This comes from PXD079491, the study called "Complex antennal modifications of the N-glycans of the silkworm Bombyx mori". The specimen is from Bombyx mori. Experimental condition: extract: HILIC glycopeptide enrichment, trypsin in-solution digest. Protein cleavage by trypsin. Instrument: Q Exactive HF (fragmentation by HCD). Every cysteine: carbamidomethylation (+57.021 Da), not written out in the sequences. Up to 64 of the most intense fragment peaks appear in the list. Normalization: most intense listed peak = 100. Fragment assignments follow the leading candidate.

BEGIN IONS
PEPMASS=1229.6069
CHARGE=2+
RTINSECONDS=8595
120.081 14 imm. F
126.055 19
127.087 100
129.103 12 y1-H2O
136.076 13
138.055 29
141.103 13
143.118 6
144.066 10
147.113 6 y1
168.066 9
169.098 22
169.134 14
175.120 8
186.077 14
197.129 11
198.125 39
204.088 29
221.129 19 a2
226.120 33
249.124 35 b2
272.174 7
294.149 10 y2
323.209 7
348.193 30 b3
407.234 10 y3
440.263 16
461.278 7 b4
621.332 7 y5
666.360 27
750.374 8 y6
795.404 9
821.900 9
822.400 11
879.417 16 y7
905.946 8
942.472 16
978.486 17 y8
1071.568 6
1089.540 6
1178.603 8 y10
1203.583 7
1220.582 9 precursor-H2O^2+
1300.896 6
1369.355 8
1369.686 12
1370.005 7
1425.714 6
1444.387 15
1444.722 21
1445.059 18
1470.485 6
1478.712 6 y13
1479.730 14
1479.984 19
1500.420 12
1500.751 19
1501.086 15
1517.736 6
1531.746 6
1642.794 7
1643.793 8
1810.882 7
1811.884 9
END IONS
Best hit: TFVITTDSDGNESIVEEDVLM[Oxidation]K, 99%
Modified residues: oxidation on M21 | Calculated monoisotopic mass: 2457.1469 Da | Precursor error: +21.3 ppm | Bond coverage: 12 of 21 | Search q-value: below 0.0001 | Species: Bombyx mori | Precursor neutral mass: 2457.199 Da | Residues the ladder does not order: T1-F2, T5-D9, G10-E12, S13-I14, D18-V19